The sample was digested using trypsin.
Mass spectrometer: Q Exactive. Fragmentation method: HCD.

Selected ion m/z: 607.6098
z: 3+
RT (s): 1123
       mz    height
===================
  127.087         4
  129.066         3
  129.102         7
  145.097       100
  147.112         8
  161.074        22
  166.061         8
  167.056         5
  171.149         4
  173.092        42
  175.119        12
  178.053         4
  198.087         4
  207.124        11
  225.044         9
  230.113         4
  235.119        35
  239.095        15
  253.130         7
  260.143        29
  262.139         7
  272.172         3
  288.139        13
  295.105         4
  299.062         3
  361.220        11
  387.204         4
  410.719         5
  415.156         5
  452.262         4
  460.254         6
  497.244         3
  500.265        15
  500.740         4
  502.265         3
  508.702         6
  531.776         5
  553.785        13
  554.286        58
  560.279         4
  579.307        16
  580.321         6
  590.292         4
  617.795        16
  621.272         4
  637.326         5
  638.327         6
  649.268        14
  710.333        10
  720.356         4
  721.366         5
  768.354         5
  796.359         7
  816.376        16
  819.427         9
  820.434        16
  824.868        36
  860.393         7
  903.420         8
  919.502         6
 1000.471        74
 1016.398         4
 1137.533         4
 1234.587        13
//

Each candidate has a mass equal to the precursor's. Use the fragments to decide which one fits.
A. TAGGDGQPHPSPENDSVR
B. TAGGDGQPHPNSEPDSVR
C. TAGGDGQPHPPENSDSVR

A, namely TAGGDGQPHPSPENDSVR.

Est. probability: 0.99
What each peak is: 129.07 = int AG, 145.10 = a2, 173.09 = b2, 175.12 = y1, 207.12 = int PH-CO, 230.11 = b3, 235.12 = int PH, 361.22 = y3, 500.74 = y9++, 590.29 = y5, 617.80 = y11++, 710.33 = y13++, 796.36 = y15++, 816.38 = y7, 824.87 = y16++, 860.39 = y17++, 903.42 = y8, 1000.47 = y9, 1137.53 = y10, 1234.59 = y11